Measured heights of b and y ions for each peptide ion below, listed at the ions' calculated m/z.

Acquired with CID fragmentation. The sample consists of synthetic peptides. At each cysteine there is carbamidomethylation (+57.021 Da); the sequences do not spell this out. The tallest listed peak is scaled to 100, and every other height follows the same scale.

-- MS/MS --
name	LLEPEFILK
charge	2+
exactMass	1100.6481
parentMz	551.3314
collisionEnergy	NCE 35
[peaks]
    227.175 ... 61 "b2"
    260.197 ... 7 "y2"
    356.218 ... 39 "b3"
    373.281 ... 5 "y3"
    373.726 ... 1 "y6^2"
    438.247 ... 9 "y7^2"
    494.789 ... 2 "y8^2"
    520.349 ... 5 "y4"
    649.392 ... 1 "y5"
    729.382 ... 2 "b6"
    746.445 ... 100 "y6"
    842.466 ... 3 "b7"
    875.487 ... 97 "y7"
    955.550 ... 11 "b8"
    988.571 ... 2 "y8"

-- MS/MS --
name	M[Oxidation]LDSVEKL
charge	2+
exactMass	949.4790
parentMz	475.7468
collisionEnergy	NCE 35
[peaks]
    260.197 ... 33 "y2"
    261.127 ... 37 "b2"
    376.154 ... 20 "b3"
    389.239 ... 28 "y3"
    410.199 ... 17 "b7^2"
    463.186 ... 8 "b4"
    488.308 ... 8 "y4"
    562.254 ... 10 "b5"
    575.340 ... 28 "y5"
    690.367 ... 100 "y6"
    691.297 ... 70 "b6"
    803.451 ... 8 "y7"
    819.392 ... 23 "b7"

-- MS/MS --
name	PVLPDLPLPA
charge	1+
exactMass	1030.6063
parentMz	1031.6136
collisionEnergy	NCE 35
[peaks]
    310.213 ... 2 "b3"
    397.245 ... 5 "y4"
    407.265 ... 2 "b4"
    510.329 ... 8 "y5"
    522.292 ... 9 "b5"
    635.376 ... 57 "b6"
    722.408 ... 59 "y7"
    732.429 ... 8 "b7"
    835.492 ... 31 "y8"
    845.513 ... 100 "b8"
    934.561 ... 1 "y9"
    942.566 ... 29 "b9"

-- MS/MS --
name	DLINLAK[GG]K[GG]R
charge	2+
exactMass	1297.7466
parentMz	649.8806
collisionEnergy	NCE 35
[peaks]
    229.118 ... 14 "b2"
    342.202 ... 9 "b3"
    365.720 ... 3 "y4^2"
    417.257 ... 34 "y2"
    422.262 ... 7 "y5^2"
    456.245 ... 18 "b4"
    479.283 ... 41 "y6^2"
    535.825 ... 53 "y7^2"
    569.329 ... 20 "b5"
    592.367 ... 100 "y8^2"
    640.366 ... 19 "b6"
    659.395 ... 47 "y3"
    730.432 ... 97 "y4"
    843.516 ... 35 "y5"
    882.504 ... 8 "b7"
    957.559 ... 54 "y6"
    1070.643 ... 3 "y7"
    1124.642 ... 15 "b8"

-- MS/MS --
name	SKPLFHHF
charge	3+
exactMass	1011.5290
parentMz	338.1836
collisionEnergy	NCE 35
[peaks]
    166.086 ... 48 "y1"
    216.134 ... 9 "b2"
    220.606 ... 4 "y3^2"
    294.140 ... 7 "y4^2"
    303.145 ... 7 "y2"
    350.682 ... 4 "y5^2"
    355.703 ... 1 "b6^2"
    399.208 ... 100 "y6^2"
    424.232 ... 27 "b7^2"
    426.271 ... 6 "b4"
    440.204 ... 12 "y3"
    463.256 ... 3 "y7^2"
    587.273 ... 8 "y4"

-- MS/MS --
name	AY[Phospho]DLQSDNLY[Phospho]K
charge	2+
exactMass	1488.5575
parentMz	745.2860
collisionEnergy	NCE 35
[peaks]
    315.074 ... 18 "b2"
    366.652 ... 2 "y5^2"
    390.142 ... 28 "y2"
    410.168 ... 2 "y6^2"
    430.101 ... 62 "b3"
    474.197 ... 6 "y7^2"
    503.227 ... 20 "y3"
    530.739 ... 11 "y8^2"
    543.185 ... 42 "b4"
    588.253 ... 17 "y9^2"
    617.269 ... 19 "y4"
    671.244 ... 65 "b5"
    732.296 ... 27 "y5"
    758.276 ... 6 "b6"
    819.328 ... 100 "y6"
    873.303 ... 9 "b7"
    947.387 ... 10 "y7"
    987.346 ... 11 "b8"
    1060.471 ... 19 "y8"
    1100.430 ... 14 "b9"
    1175.498 ... 24 "y9"
    1343.459 ... 19 "b10"

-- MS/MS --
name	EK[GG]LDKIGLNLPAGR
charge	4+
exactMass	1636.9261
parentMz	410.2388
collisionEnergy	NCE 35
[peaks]
    175.119 ... 1 "y1"
    200.619 ... 54 "y4^2"
    232.140 ... 4 "y2"
    257.161 ... 2 "y5^2"
    303.178 ... 22 "y3"
    364.701 ... 1 "b5^2"
    370.724 ... 5 "y7^2"
    375.880 ... 4 "b9^3"
    399.235 ... 24 "y8^2"
    400.230 ... 100 "y4"
    413.575 ... 15 "b10^3"
    421.243 ... 1 "b6^2"
    455.777 ... 2 "y9^2"
    469.605 ... 2 "b12^3"
    506.295 ... 2 "b8^2"
    513.314 ... 2 "y5"
    563.317 ... 96 "b9^2"
    619.859 ... 54 "b10^2"
    627.357 ... 1 "y6"

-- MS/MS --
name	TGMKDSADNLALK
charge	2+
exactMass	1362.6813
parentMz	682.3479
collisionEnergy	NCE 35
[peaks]
    260.197 ... 8 "y2"
    290.117 ... 2 "b3"
    310.639 ... 1 "b6^2"
    331.234 ... 5 "y3"
    346.158 ... 3 "b7^2"
    403.671 ... 2 "b8^2"
    416.232 ... 2 "y8^2"
    418.212 ... 3 "b4"
    444.318 ... 4 "y4"
    460.693 ... 3 "b9^2"
    473.746 ... 2 "y9^2"
    517.235 ... 10 "b10^2"
    533.239 ... 16 "b5"
    537.793 ... 22 "y10^2"
    552.753 ... 5 "b11^2"
    558.361 ... 23 "y5"
    603.313 ... 16 "y11^2"
    609.295 ... 3 "b12^2"
    620.271 ... 9 "b6"
    631.824 ... 6 "y12^2"
    673.388 ... 100 "y6"
    691.308 ... 3 "b7"
    744.425 ... 6 "y7"
    806.335 ... 17 "b8"
    831.457 ... 27 "y8"
    920.378 ... 5 "b9"
    946.484 ... 46 "y9"
    1033.462 ... 5 "b10"
    1074.579 ... 10 "y10"
    1104.499 ... 13 "b11"
    1217.583 ... 10 "b12"

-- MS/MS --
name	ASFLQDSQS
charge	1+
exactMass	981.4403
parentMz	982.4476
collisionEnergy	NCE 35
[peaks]
    306.145 ... 1 "b3"
    419.229 ... 8 "b4"
    436.167 ... 1 "y4"
    547.287 ... 17 "b5"
    564.226 ... 10 "y5"
    662.314 ... 25 "b6"
    677.310 ... 11 "y6"
    749.346 ... 36 "b7"
    824.378 ... 14 "y7"
    877.405 ... 100 "b8"
    911.411 ... 1 "y8"